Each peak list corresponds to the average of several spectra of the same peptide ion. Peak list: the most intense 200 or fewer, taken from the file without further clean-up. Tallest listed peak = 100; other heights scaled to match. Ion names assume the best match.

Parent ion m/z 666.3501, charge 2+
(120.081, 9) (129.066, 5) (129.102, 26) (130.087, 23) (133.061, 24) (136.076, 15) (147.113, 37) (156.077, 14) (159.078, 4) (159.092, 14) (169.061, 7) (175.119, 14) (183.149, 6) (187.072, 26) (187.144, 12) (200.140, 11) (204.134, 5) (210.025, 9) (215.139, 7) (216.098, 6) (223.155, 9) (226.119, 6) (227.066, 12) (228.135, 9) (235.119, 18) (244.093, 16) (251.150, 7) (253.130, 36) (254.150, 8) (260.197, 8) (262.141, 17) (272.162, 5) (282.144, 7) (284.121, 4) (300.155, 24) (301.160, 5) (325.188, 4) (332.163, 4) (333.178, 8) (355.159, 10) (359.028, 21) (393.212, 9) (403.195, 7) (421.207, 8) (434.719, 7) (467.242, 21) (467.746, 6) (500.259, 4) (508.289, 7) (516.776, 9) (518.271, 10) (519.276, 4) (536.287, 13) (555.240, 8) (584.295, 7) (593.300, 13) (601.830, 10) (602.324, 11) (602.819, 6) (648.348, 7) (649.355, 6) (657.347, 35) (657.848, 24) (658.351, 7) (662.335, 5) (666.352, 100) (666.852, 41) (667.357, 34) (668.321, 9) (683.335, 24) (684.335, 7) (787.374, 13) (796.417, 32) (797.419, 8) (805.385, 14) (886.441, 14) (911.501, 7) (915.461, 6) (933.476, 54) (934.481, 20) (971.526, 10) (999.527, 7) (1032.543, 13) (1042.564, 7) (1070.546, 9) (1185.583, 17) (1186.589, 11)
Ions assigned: 147.113 y1+ +K; 284.121 y2+ +D[+21.9819]; 355.159 y3+ +A; 683.335 y6+ +SQI; 796.417 y7+ +I; 933.476 y8+ +H; 467.242 y8++; 1032.543 y9+ +V; 516.776 y9++; 601.830 y11++ +GL; 187.072 b2+ +EG; 300.155 b3+ +L; 536.287 b5+ +VH; 325.188 b6++ +I; 1185.583 b11+; 593.300 b11++; 129.102 y1-H2O+; 130.087 y1-NH3+; 915.461 y8-H2O+; 169.061 b2-H2O+; 282.144 b3-H2O+; 518.271 b5-H2O+; 584.295 b11-H2O++; 159.078 a2+; 272.162 a3+; 508.289 a5+; 657.347 p-H2O++; 666.352 p++; 216.098 int. SQ; 223.155 int. HI-CO; 251.150 int. HI; 301.160 b3+ M+1; 467.746 y8++ M+1; 519.276 b5-H2O+ M+1; 602.324 y11++ M+1; 602.819 y11++ M+2; 657.848 p-H2O++ M+1; 658.351 p-H2O++ M+2; 666.852 p++ M+1; 667.357 p++ M+2; 684.335 y6+ M+1; 797.419 y7+ M+1; 934.481 y8+ M+1; 1186.589 b11+ M+1
Match: EGLVHISQIADK with a sodium ion in place of a proton (+21.982 Da); the site is not settled 99%
Protein: Polyribonucleotide nucleotidyltransferase (pnp, P05055)
Protein positions: 646-657

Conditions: Organism: Escherichia coli. The fragments were produced by HCD.